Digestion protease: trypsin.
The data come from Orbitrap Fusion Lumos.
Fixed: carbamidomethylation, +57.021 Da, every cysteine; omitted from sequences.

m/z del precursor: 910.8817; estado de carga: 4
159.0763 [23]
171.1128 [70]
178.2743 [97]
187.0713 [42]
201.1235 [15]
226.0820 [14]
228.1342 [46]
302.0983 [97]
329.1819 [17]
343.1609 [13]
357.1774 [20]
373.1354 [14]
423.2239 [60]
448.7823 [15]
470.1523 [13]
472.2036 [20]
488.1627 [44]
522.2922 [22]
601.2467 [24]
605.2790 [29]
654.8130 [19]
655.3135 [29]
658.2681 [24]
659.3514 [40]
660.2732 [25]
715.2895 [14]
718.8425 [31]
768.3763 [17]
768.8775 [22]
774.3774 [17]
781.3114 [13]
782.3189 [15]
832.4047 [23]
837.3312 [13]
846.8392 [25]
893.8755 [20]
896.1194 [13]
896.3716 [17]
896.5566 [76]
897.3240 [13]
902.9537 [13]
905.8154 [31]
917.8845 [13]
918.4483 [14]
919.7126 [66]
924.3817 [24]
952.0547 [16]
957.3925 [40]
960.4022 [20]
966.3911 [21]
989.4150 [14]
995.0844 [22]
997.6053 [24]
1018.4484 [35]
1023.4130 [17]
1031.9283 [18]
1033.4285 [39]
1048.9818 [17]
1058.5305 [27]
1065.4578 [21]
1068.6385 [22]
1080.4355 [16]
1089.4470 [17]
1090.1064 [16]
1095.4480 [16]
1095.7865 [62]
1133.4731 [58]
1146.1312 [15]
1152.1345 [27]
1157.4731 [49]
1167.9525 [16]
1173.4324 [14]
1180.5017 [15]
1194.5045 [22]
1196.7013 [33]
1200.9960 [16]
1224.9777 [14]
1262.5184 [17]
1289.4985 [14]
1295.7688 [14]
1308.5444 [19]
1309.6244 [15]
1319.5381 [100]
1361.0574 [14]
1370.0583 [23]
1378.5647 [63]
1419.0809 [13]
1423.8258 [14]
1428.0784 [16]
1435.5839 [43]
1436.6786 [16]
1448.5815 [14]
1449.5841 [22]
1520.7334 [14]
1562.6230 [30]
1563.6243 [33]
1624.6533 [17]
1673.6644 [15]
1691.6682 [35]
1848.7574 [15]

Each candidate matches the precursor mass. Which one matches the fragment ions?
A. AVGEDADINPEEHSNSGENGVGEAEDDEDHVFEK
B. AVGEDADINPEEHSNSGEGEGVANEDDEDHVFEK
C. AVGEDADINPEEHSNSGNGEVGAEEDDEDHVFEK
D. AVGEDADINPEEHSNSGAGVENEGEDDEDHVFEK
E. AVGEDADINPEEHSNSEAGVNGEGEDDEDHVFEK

D, namely AVGEDADINPEEHSNSGAGVENEGEDDEDHVFEK. Compare the matched b and y ions: 21 for A, 21 for B, 21 for C, 27 for D and 24 for E.

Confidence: 0.99
Annotation: 1319.5381 is y11 | 302.0983 is internal-GED | 171.1128 is b2 | 1378.5647 is y25²⁺ | 1095.7865 is y30³⁺ isotope | 423.2239 is y3 | 1133.4731 is y9 | 1157.4731 is y32³⁺ | 228.1342 is b3 | 1435.5839 is y26²⁺ | 187.0713 is internal-GE | 957.3925 is y26³⁺ | 659.3514 is y5 | 1033.4285 is y28³⁺ | 1018.4484 is y8 | 1691.6682 is y14 | 1563.6243 is y13 isotope | 1562.6230 is y13 | 660.2732 is y11²⁺ | 924.3817 is y16²⁺ | 658.2681 is b7 | 159.0763 is internal-GE-CO | 1370.0583 is y25-NH3²⁺ | 522.2922 is y4 | 1449.5841 is y12 isotope | 995.0844 is y27³⁺ | 472.2036 is b5 | 357.1774 is b4 | 1031.9283 is y19²⁺ | 1262.5184 is y10 | 329.1819 is a4 | 774.3774 is y6 | 1023.4130 is y19-NH3²⁺ | 1095.4480 is y30³⁺ | 1080.4355 is y20-NH3²⁺ | 1200.9960 is y22²⁺ | 1673.6644 is y14-H2O | 1448.5815 is y12 | 373.1354 is internal-ENE | 343.1609 is internal-DIN | 837.3312 is y14-H2O²⁺